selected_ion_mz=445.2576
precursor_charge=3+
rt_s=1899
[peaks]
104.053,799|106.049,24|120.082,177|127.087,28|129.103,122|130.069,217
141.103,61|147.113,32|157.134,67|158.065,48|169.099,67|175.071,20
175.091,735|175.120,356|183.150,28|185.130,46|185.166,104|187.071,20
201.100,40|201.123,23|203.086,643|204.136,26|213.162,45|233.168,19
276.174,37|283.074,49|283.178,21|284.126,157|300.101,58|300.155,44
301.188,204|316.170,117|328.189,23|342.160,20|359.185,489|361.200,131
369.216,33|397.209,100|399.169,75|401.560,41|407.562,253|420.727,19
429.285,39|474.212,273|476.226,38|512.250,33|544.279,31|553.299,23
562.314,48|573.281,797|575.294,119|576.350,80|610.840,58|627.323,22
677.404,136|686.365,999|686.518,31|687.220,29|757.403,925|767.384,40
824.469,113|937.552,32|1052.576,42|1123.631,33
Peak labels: y1 +K (147.113), y2 +G (204.136), y3 +P (301.188), y4 +K (429.285), y5 +F (576.350), y6 +T (677.404), y7 +F (824.469), y8 +L (937.552), y9 +D (1052.576), y10 +A (1123.631), y10^2 (562.314), y11^2 +P (610.840), y11^3 (407.562), b4 (397.209), y1-18 (129.103), y3-18 (283.178), y10-18^2 (553.299), a2 (183.150), a4 (369.216), imm(F) (120.082)
Plausible peptides:
1. LPADLFTFKPGK 0.90
PTMs: none; Calculated mass: 1332.7442 Da; Matched intensity: 17%; Bonds covered: 11 of 11; Observed mass: 1332.751 Da

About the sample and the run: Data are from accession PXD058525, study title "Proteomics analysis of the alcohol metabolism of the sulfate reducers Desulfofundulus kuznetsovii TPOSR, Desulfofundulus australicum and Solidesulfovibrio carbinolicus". The sample: material: cells; genotype: wild type; treatment: electron donor: methanol; dose: 20 mM; medium: sulfate basal medium with cobalt and vitamin B12; time: mid-exponential phase. Digestion was done with trypsin. The instrument was Orbitrap Exploris 480, and the fragmentation method was HCD.